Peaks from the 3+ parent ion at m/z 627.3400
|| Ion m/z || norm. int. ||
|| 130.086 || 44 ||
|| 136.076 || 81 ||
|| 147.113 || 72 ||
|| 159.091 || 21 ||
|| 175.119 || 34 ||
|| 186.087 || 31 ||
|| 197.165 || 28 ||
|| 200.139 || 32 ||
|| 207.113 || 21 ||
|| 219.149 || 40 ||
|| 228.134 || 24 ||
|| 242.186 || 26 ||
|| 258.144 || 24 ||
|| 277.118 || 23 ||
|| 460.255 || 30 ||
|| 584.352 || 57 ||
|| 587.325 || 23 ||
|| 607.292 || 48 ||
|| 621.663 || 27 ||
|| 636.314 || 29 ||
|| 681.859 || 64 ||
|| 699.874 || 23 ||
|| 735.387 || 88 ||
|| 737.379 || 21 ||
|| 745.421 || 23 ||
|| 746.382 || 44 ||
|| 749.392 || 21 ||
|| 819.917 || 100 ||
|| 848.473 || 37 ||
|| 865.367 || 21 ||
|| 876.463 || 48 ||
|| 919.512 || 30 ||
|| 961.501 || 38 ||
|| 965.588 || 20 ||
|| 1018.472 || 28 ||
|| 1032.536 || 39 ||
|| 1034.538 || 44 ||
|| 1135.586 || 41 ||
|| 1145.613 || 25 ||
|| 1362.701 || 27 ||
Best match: KLFEGGLTDAIKETTEK [99%]
Elemental formula: C83H138N20O29
Precursor error: +2.3 ppm
Order not fixed by the main ion series: G5-L7, E13-E16
Assignments: 130.086 y1-NH3; 147.113 y1; 228.134 GGL internal; 242.186 b2; 258.144 y2-H2O; 277.118 FE internal; 460.255 y8^2+; 607.292 y5; 621.663 prec-NH3^3+; 681.859 y13^2+; 735.387 y6; 737.379 y14-H2O^2+; 745.421 b7; 746.382 y14^2+; 819.917 y15^2+; 848.473 y7; 876.463 y16^2+; 919.512 y8; 961.501 b9; 1032.536 b10; 1034.538 y9; 1135.586 y10; 1145.613 b11; 1362.701 y13

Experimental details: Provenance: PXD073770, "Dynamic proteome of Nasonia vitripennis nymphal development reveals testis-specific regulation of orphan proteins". Sample: Nasonia vitripennis. Digestion protease: trypsin. Run on Q Exactive HF.